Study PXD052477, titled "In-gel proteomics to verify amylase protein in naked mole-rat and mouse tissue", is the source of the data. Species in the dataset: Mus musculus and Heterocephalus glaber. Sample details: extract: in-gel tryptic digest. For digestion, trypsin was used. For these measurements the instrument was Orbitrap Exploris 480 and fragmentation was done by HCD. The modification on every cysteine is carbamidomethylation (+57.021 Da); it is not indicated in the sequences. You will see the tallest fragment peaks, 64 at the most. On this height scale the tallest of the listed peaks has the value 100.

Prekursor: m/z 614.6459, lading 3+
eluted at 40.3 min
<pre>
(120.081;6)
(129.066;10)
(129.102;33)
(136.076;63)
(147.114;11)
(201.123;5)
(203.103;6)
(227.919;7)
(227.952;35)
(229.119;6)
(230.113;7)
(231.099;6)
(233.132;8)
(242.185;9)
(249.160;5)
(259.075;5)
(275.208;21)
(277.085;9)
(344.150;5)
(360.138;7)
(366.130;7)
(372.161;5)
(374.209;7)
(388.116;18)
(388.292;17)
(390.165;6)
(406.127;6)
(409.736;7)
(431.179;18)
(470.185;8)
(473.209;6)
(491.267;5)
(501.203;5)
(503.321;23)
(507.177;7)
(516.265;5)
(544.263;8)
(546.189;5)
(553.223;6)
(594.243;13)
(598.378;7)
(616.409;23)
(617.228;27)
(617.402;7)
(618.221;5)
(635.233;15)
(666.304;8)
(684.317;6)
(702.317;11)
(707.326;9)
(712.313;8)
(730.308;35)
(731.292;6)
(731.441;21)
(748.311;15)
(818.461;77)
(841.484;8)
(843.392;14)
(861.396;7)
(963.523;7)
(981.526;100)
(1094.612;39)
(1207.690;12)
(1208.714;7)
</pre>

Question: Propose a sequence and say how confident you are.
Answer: AGTEEM(+15.99)ILYSDIDLKK - confident

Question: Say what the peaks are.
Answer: 129.066 [b2]; 129.102 [y1-H2O]; 136.076 [immonium Y]; 147.114 [y1]; 201.123 [int. DI-CO]; 203.103 [int. TE-CO]; 229.119 [int. DI]; 230.113 [b3]; 231.099 [int. TE]; 242.185 [int. LK]; 259.075 [int. EM(+15.99)-H2O]; 275.208 [y2]; 277.085 [int. EM(+15.99)]; 360.138 [int. TEE]; 366.130 [int. YSD]; 374.209 [int. M(+15.99)IL]; 388.116 [int. EEM(+15.99)-H2O]; 388.292 [y3]; 406.127 [int. EEM(+15.99)]; 409.736 [y7++]; 431.179 [int. SDID]; 470.185 [b5-H2O]; 491.267 [y8++]; 503.321 [y4]; 507.177 [int. TEEM(+15.99)]; 616.409 [y5]; 617.228 [b6-H2O]; 635.233 [b6]; 684.317 [b7-CH4SO]; 730.308 [b7-H2O]; 731.441 [y6]; 748.311 [b7]; 818.461 [y7]; 843.392 [b8-H2O]; 861.396 [b8]; 963.523 [y8-H2O]; 981.526 [y8]; 1094.612 [y9]; 1207.690 [y10]

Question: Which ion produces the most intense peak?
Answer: At m/z 981.526: y8, corresponding to the last 8 residues (YSDIDLKK), charge 1+.

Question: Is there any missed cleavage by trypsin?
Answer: 1 missed, following K15.

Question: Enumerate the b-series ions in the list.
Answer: b2, b3, b6, b7 and b8.

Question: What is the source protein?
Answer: Omega-amidase NIT2 (NIT2, A0A0P6JBC9, Heterocephalus glaber), residues 242 to 257 (not unique: other genes encoding it, 1).